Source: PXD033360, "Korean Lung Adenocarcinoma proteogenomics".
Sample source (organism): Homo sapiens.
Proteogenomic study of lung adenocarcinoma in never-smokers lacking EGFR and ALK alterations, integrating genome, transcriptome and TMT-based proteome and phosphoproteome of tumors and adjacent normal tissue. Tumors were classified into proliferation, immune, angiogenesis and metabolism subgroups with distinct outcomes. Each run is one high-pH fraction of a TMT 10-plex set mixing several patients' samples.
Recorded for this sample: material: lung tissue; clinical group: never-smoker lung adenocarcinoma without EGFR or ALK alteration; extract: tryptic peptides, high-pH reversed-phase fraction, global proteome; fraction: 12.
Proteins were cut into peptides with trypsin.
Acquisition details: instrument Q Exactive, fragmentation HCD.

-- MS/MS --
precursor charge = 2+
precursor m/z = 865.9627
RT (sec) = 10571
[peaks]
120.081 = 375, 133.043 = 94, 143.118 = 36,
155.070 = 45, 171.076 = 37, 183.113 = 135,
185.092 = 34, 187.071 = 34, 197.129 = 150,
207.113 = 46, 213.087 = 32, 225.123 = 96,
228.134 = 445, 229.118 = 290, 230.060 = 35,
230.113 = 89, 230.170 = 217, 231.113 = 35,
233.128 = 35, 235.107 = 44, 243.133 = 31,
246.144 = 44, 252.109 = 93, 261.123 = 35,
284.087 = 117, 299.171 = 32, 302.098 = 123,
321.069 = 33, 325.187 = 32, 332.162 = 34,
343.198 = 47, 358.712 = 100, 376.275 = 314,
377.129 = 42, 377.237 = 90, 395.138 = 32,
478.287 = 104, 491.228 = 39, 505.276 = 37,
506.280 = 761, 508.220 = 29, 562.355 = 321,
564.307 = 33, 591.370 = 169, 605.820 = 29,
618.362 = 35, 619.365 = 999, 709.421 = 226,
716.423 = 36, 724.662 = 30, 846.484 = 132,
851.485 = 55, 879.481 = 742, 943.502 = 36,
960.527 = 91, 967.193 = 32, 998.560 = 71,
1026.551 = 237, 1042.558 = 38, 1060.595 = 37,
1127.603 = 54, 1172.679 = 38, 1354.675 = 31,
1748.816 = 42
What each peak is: 619.365 [b3]; 506.280 [b2]; 879.481 [b5]; 228.134 [y2-H2O]; 120.081 [imm(F)]; 229.118 [y2-NH3]; 1026.551 [b6]; 230.170 [cleaved tag]; 591.370 [a3]; 478.287 [a2]; 225.123 [int EI-H2O]; 377.237 [b1]; 998.560 [a6]; 851.485 [a5]; 1127.603 [b7]; 246.144 [y2]; 716.423 [b4]; 233.128 [int PY-CO]; 261.123 [int PY]; 299.171 [int GIQ]; 1354.675 [y12]; 243.133 [int EI]
Best match: (+229.16)-FEIPYFTTSGIQV
Probability: 0.99
Modified residues: a TMT 6/10/11-plex tag on the N-terminus
Theoretical neutral mass: 1729.9130 Da
Explained intensity: 62%
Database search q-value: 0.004
From protein: AP-1 complex subunit mu-1 (AP1M1, Q9BXS5)
Protein positions: 380-392
Order not fixed by the main ion series: T8-I11, Q12-V13